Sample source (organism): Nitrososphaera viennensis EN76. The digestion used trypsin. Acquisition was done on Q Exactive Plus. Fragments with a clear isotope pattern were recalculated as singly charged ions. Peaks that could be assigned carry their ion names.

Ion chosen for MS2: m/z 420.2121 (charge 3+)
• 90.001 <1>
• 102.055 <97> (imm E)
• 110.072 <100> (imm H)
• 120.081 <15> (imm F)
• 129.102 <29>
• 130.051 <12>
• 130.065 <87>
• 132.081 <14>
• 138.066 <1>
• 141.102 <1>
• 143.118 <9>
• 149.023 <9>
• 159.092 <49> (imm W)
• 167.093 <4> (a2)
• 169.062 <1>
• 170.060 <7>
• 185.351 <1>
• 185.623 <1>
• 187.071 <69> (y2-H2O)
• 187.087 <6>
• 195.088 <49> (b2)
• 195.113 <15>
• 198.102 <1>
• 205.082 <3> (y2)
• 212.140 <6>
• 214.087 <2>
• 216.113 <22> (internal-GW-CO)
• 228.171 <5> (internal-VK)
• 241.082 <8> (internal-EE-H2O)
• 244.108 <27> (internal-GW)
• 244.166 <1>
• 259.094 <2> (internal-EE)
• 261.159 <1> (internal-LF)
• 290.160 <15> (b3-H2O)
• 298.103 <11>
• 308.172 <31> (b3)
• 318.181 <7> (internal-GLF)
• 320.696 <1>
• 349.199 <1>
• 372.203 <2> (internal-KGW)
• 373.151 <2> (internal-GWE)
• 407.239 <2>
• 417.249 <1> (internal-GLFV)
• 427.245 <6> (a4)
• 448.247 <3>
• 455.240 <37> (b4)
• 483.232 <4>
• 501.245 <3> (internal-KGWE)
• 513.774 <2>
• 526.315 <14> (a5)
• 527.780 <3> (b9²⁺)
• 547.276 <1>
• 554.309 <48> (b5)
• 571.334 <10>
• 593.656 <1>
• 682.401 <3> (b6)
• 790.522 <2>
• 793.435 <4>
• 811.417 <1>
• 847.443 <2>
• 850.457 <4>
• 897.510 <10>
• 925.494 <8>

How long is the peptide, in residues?
It has 11 residues.

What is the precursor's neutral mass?
In daltons, 1257.614, from (m/z − 1.00728) × 3.

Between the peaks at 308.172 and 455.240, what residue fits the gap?
Gap of 147.068 observed, consistent with residue mass 147.068 for phenylalanine (F).

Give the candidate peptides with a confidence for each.
1. HGLFVKGWEEG: 99%

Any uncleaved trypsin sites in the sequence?
The missed-cleavage count is 1, with no cut after K6.